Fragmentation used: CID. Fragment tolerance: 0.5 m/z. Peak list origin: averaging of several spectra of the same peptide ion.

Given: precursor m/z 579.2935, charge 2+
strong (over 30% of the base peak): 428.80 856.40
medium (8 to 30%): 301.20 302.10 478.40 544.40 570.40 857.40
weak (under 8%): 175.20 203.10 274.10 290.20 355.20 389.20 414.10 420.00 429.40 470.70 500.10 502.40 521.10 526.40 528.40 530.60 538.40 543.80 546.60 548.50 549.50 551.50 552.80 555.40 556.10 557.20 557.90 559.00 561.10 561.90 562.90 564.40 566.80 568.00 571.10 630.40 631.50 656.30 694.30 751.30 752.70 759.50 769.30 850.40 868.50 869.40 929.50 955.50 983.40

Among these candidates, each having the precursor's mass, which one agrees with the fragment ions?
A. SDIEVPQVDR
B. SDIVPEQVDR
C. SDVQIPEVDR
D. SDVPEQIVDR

Candidate D. Compare the matched b and y ions: 10 for A, 9 for B, 12 for C and 17 for D.

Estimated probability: 0.99
Identified fragments: y2 = 290.20; b3 = 302.10; y3 = 389.20; y7^2 = 428.80; y8^2 = 478.40; y4 = 502.40; parent-18^2 = 570.40; y5 = 630.40; y5 isotope = 631.50; y6 = 759.50; b7 = 769.30; y7 = 856.40; y7 isotope = 857.40; b8 = 868.50; b8 isotope = 869.40